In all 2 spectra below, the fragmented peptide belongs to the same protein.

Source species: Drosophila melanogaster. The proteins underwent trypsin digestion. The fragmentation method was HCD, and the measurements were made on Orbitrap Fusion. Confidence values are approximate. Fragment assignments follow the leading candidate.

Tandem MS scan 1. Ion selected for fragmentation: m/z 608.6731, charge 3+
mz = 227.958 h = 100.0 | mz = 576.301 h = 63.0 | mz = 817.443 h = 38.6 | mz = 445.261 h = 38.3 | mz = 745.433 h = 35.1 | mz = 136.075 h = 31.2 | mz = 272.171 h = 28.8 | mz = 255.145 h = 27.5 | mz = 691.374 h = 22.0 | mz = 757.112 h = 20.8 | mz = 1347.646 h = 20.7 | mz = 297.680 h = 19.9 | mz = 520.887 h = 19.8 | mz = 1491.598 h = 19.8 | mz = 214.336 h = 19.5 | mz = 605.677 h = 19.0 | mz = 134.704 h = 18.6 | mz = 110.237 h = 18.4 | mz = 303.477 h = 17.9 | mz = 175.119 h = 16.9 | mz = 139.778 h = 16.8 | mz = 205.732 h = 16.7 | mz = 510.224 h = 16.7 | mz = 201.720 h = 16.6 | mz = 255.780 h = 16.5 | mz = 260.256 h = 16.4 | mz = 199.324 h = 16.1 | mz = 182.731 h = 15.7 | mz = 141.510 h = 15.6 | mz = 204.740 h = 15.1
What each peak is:
mz,ion
175.12,y1
272.17,y2
745.43,y6
445.26,b2
576.30,b3
817.44,b5
255.15,y2-NH3
136.08,imm. Y
Candidate: (+229.16)-SQMLQYVFNLVPR - very high, 99%

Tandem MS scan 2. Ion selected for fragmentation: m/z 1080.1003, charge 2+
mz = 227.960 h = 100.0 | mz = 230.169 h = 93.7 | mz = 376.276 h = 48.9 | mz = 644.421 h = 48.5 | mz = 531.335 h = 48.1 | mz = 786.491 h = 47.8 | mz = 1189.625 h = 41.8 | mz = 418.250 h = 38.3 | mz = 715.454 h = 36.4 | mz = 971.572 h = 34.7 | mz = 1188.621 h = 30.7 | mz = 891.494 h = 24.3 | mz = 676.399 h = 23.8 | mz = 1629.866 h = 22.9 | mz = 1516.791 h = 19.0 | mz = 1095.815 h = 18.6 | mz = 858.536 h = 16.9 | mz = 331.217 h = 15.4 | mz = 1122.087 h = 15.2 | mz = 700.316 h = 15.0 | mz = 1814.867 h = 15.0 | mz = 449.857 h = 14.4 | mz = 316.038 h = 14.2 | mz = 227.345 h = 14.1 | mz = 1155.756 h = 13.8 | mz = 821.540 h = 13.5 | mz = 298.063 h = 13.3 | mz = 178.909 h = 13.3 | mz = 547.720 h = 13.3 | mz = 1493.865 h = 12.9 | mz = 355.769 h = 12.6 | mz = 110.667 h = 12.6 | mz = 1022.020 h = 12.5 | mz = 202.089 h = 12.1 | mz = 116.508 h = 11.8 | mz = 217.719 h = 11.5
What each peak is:
mz,ion
376.28,y1
676.40,y3
891.49,y5
1188.62,y8
331.22,b1
418.25,b2
531.34,b3
644.42,b4
715.45,b5
786.49,b6
971.57,b8
230.17,tag ion
1189.63,y8 13C
Candidate: (+229.16)-TSILAAANPAESQWNK(+229.16) - very high, 99%

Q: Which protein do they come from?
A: DNA replication licensing factor MCM4 (dpa, Q26454).

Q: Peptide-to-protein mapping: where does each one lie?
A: SQMLQYVFNLVPR (519-531), TSILAAANPAESQWNK (613-628).

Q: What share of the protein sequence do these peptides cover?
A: Sequence coverage is 3% (29 of 866 residues).